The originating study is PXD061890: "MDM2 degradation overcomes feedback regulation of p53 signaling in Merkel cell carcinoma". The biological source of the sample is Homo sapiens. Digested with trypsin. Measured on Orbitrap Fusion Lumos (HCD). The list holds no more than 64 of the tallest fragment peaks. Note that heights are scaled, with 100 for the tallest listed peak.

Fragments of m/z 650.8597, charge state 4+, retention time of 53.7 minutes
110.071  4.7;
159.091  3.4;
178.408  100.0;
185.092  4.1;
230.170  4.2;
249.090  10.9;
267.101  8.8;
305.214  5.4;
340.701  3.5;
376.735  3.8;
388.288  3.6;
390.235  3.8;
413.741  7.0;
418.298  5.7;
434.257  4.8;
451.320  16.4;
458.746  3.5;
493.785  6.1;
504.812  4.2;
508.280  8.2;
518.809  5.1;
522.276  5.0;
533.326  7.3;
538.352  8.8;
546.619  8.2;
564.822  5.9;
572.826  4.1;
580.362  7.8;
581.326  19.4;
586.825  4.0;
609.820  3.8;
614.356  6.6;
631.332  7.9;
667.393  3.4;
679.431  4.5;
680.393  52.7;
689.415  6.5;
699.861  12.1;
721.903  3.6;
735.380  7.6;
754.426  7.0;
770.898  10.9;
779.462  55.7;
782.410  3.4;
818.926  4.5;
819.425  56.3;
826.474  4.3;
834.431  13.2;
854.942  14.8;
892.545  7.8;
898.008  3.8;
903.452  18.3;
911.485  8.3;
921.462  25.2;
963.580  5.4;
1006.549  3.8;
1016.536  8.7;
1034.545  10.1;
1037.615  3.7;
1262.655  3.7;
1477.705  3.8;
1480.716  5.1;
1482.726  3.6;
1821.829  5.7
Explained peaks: y1 +K(tmtpro) 451.320 | y2 +S 538.352 | y3 +E 667.393 | y4 +S 754.426 | y7 +AVL 1037.615 | y9++ +SD(na) 631.332 | y10++ +H 699.861 | y11++ +A 735.380 | y12++ +A 770.898 | y13++ +P 819.425 | y13+++ 546.619 | y14++ +A 854.942 | y15++ +I 911.485 | b1 +(tmtpro)-E 434.257 | b2 +F 581.326 | b3 +V 680.393 | b4 +V 779.462 | b5 +I 892.545 | b6 +A 963.580 | b12++ 782.410 | imm. H 110.071 | intact tag 305.214
Putative peptide: (tmtpro)-EFVVIAPAAHSDAVLSESK(tmtpro) with a sodium ion in place of a proton (+21.982 Da); the site is not settled
P(correct): 90%
Species: Homo sapiens; Neutral mass: 2599.410 Da